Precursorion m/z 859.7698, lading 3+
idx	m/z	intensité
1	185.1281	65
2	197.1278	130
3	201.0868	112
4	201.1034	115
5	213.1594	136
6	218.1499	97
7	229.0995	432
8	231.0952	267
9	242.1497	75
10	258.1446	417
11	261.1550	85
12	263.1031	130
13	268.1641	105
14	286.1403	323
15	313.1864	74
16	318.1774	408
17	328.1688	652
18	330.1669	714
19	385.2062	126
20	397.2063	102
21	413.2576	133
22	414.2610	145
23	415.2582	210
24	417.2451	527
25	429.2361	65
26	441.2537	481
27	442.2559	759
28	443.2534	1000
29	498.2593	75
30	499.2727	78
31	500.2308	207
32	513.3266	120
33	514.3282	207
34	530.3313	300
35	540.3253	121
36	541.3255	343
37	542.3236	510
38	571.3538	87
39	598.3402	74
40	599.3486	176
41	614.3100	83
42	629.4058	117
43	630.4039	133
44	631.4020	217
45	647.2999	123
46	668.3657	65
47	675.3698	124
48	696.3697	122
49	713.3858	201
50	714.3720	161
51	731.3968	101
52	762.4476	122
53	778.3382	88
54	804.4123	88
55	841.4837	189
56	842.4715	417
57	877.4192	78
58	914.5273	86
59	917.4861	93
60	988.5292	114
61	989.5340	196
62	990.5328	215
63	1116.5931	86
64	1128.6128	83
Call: [Carbamidomethyl]-DLVDFMVSGPVMIQALEGESAIAK (confidence 0.35)
Assignments:
- a2, 258.1446
- b2, 286.1403
- b4, 500.2308
- b3, 385.2062
- y7, 675.3698
- b5, 647.2999
- y10, 988.5292
- y2, 218.1499
- y9, 917.4861
- y8, 804.4123
- b6, 778.3382
- y11, 1116.5931
- b7, 877.4192

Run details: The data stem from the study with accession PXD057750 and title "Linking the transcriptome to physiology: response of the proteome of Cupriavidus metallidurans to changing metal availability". Sample origin: Cupriavidus metallidurans CH34. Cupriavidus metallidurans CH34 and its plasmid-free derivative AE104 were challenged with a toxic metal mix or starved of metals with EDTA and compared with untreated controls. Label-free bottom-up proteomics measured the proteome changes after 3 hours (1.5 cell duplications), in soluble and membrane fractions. The sample: medium: Tris-buffered mineral salt medium with sodium gluconate. Proteolysis was carried out with trypsin. Mass spectrometer Orbitrap Exploris 480, fragmentation HCD.